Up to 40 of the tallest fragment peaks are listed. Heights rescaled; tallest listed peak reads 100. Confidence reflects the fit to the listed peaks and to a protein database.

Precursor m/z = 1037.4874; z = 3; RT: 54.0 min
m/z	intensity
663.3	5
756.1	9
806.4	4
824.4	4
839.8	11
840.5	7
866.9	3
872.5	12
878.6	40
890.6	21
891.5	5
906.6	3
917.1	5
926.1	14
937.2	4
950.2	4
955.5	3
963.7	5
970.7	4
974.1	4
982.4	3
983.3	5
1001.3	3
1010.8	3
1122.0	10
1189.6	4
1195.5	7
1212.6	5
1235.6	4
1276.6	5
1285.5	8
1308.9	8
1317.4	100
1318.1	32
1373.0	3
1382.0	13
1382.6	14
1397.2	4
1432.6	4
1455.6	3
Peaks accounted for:
ion	m/z
y5	663.3
y8 +TAA	906.6
y10 +PW	1189.6
y11 +S	1276.6
y13^2 +PH	756.1
y15^2 +PA	839.8
y16^2 +T	890.6
y17^2 +A	926.1
y20^2 +MM(+15.99)I	1122.0
y23^2 +PFF	1317.4
y23^3	878.6
y24^2 +E	1382.0
b12	1432.6
y23-NH3^2	1308.9
y23-H2O^3	872.5
b8-NH3	983.3
Putative peptide: SNFEPFFMM(+15.99)IATPAPHSPWTAAPQYQK
Confidence: 50%
Lower-ranked matches: SNFEPFFM(+15.99)MIATPAPHSPWTAAPQYQK (confidence 45%)
The site of the modification is ambiguous.
Protein match: N-acetylglucosamine-6-sulfatase (GNS, P15586); Observed mass: 3109.440 Da

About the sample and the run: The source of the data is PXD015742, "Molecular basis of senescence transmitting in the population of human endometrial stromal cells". The material is from Homo sapiens. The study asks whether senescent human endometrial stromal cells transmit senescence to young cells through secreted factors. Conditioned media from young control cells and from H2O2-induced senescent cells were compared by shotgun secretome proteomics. Protease used: trypsin. Acquisition was done on LTQ Orbitrap Velos. The fragment scans are low resolution (about ±0.5 m/z).